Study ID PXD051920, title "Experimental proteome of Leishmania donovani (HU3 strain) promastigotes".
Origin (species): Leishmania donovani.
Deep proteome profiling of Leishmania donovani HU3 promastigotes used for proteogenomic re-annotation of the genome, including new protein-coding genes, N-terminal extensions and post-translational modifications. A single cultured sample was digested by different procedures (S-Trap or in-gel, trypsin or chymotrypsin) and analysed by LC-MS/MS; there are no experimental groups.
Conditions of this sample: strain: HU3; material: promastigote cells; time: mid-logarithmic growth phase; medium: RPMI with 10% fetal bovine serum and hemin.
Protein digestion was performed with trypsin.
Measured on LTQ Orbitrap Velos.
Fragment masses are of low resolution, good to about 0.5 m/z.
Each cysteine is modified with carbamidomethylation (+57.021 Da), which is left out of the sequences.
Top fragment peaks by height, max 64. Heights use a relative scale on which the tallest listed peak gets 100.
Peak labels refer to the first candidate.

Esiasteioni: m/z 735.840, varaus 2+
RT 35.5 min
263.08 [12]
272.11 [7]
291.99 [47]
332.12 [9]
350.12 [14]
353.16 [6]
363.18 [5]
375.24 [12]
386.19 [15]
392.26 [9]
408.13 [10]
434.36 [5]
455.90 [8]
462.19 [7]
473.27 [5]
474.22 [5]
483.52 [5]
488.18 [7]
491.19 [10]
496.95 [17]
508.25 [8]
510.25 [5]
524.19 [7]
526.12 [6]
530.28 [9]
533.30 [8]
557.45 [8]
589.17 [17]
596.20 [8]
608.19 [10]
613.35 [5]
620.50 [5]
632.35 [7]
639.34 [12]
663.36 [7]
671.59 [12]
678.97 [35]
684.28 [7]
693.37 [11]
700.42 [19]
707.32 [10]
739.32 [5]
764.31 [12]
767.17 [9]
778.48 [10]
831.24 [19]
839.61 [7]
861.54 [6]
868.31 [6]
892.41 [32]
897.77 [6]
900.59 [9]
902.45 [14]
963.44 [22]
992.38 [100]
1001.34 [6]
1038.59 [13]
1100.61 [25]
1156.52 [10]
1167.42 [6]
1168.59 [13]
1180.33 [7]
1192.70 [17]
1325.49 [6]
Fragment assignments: 693.37 y5, 764.31 y6 +A, 892.41 y7 +Q, 963.44 y8 +A, 1100.61 y9 +H, 508.25 b5, 707.32 b7 +AQ, 778.48 b8 +A, 1038.59 b10 +ME, 473.27 y8-H2O(2+), 353.16 b4-H2O, 272.11 a3
Proposed sequence: VAEAHAQAMEEER 0.99
Chemical formula: C59H95N19O23S | Matched intensity: 20% | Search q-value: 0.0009